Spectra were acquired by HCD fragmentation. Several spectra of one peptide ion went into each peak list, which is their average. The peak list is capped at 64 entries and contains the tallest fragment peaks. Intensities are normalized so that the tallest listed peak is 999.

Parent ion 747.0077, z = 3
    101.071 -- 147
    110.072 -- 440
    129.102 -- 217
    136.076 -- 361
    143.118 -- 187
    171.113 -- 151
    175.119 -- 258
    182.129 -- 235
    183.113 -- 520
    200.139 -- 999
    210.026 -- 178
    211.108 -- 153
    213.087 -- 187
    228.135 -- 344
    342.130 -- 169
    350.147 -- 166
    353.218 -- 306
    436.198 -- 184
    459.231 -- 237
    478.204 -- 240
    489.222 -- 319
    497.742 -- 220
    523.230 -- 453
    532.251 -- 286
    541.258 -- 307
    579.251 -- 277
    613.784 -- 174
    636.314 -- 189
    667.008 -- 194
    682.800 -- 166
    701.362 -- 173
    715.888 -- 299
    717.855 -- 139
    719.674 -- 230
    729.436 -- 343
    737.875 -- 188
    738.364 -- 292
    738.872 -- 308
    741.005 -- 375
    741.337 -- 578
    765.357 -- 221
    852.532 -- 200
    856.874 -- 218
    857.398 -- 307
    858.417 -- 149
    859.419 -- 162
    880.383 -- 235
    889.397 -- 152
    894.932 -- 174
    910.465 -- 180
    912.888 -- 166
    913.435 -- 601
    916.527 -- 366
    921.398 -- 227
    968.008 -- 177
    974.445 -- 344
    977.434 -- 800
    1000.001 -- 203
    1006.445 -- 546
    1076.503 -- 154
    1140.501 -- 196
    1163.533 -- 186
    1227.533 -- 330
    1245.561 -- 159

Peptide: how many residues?
The peptide has 20 residues.

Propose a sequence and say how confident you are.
{"QVGLENYAHSYPDELSGGM[Oxidation]R": "99%"}

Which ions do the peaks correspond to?
| m/z | ion |
|---|---|
| 175.119 | y1 |
| 436.198 | y4 |
| 523.230 | y5 |
| 636.314 | y6 |
| 765.357 | y7 |
| 880.383 | y8 |
| 977.434 | y9 |
| 489.222 | y9²⁺ |
| 1140.501 | y10 |
| 1227.533 | y11 |
| 682.800 | y12²⁺ |
| 856.874 | y15²⁺ |
| 921.398 | y16²⁺ |
| 1006.445 | y18²⁺ |
| 228.135 | b2 |
| 459.231 | y5-CH4SO |
| 701.362 | y7-CH4SO |
| 913.435 | y9-CH4SO |
| 1076.503 | y10-CH4SO |
| 1163.533 | y11-CH4SO |
| 889.397 | y16-CH4SO²⁺ |
| 912.888 | y16-NH3²⁺ |
| 974.445 | y18-CH4SO²⁺ |
| 211.108 | b2-NH3 |
| 497.742 | b9-H2O²⁺ |
| 541.258 | b10-H2O²⁺ |
| 1245.561 | b11-NH3 |
| 101.071 | a1 |
| 200.139 | a2 |
| 741.005 | p-H2O³⁺ |
| 741.337 | p-NH3³⁺ |
| 143.118 | int(GL-CO) |
| 171.113 | int(GL) |
| 213.087 | int(PD) |
| 342.130 | int(PDE) |
| 110.072 | imm H |
| 136.076 | imm Y |

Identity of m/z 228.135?
m/z 228.135 is b2: the first 2 residues (QV), charge 1+.

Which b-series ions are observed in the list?
b2.

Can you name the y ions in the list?
y1, y4, y5, y6, y7, y8, y9, y10, y11, y12, y15, y16 and y18.